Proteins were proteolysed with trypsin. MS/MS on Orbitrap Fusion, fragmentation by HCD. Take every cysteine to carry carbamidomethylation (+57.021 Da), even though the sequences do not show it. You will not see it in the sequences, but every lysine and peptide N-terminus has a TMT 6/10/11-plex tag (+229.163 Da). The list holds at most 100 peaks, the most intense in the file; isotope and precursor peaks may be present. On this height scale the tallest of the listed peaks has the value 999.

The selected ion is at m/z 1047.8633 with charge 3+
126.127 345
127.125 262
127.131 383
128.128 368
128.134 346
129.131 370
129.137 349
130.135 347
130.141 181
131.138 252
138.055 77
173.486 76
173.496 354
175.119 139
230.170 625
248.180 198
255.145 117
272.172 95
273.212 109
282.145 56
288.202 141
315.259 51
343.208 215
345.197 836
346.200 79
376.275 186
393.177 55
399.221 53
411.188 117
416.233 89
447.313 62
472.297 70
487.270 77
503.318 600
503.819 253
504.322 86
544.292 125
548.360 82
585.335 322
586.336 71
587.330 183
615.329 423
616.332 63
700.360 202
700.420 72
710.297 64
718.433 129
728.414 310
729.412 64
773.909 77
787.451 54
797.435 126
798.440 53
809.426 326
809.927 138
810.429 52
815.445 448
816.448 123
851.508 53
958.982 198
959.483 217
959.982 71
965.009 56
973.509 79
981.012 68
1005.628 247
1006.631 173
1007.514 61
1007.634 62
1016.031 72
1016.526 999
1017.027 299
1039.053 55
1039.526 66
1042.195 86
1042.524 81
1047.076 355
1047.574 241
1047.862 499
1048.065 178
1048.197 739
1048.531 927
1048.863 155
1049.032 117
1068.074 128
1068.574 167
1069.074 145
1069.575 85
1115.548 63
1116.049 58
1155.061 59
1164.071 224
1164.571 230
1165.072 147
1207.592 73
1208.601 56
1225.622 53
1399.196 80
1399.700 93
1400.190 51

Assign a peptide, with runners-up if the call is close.
  N(deam)AAGAISPPSEPSDAITCKDDIEAPR	99%

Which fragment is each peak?
175.119 is y1 +R; 272.172 is y2 +P; 343.208 is y3 +A; 585.335 is y5 +IE; 700.360 is y6 +D; 773.909 is y11^2; 809.426 is y12^2 +A; 958.982 is y15^2 +PSD; 1115.548 is y18^2 +PSE; 1164.071 is y19^2 +P; 1207.592 is y20^2 +S; 1399.196 is y25^2; 345.197 is b1 +N(deam); 416.233 is b2 +A; 487.270 is b3 +A; 544.292 is b4 +G; 615.329 is b5 +A; 728.414 is b6 +I; 815.445 is b7 +S; 1225.622 is b11; 255.145 is y2-NH3; 1155.061 is y19-H2O^2; 797.435 is b7-H2O; 587.330 is a5; 700.420 is a6; 787.451 is a7; 1042.195 is precursor-NH3^3; 1047.862 is precursor^3; 282.145 is int. SPP; 411.188 is int. PPSE; 230.170 is whole tag; 126.127 is reporter ion; 127.125 is reporter ion; 127.131 is reporter ion; 128.128 is reporter ion; 128.134 is reporter ion; 129.131 is reporter ion; 129.137 is reporter ion; 130.135 is reporter ion; 130.141 is reporter ion; 131.138 is reporter ion; 346.200 is b1 M+1; 586.336 is y5 M+1; 616.332 is b5 M+1; 729.412 is b6 M+1; 798.440 is b7-H2O M+1; 809.927 is y12^2 M+1; 810.429 is y12^2 M+2; 816.448 is b7 M+1; 959.483 is y15^2 M+1; 959.982 is y15^2 M+2; 1042.524 is precursor-NH3^3 M+1; 1048.197 is precursor^3 M+1; 1048.531 is precursor^3 M+2; 1048.863 is precursor^3 M+3; 1116.049 is y18^2 M+1; 1164.571 is y19^2 M+1; 1165.072 is y19^2 M+2; 1399.700 is y25^2 M+1; 1400.190 is y25^2 M+2

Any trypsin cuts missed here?
The enzyme failed to cut after K19, giving a count of 1.

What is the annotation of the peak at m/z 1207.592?
The peak at m/z 1207.592 comes from y20^2, that is, the last 20 residues (SPPSEPSDAITCKDDIEAPR), charge 2+.

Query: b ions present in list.
b1, b2, b3, b4, b5, b6, b7 and b11.